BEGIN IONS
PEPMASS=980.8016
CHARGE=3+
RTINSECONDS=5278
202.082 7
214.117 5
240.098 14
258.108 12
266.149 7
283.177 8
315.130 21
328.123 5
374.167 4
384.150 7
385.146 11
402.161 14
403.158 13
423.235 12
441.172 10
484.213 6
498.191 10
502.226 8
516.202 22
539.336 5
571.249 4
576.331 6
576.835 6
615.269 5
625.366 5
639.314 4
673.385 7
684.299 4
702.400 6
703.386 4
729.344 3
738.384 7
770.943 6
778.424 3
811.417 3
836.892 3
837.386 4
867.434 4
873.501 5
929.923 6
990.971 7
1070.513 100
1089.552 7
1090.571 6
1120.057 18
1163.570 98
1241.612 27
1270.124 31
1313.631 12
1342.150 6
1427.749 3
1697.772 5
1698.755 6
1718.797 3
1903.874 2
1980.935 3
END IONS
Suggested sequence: (ac)-ASGGSGGVSVPALWSEVNRYGQNSDFTR
Est. probability: 0.90
Competing matches: nothing close
Modifications: acetylation on the N-terminus
Molecular formula: C126H190N38O44
Calculated mass: 2939.3798 Da
Explained intensity: 75%
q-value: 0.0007
Matched peaks: 1070.51 y18++ | 1163.57 y20++ | 1270.12 y23++ | 1241.61 y22++ | 516.20 b7 | 315.13 b4 | 1120.06 y19++ | 402.16 b5 | 240.10 b3-H2O | 403.16 int. WSE | 258.11 b3 | 423.24 y3 | 1313.63 y24++ | 441.17 b6-H2O | 498.19 b7-H2O | 502.23 int. WSEV | 202.08 int. NS | 384.15 b5-H2O | 1342.15 y25++ | 929.92 y15++ | 615.27 b8 | 214.12 int. VN | 684.30 b9-H2O | 837.39 y14++ isotope | 374.17 a5 | 836.89 y14++

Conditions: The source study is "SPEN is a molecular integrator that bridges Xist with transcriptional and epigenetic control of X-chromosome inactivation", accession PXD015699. The specimen is from Mus musculus. Recorded for this sample: material: nuclear extract; extract: GFP-trap immunoprecipitate. Digest: trypsin. Run on Q Exactive HF-X, fragmented with HCD.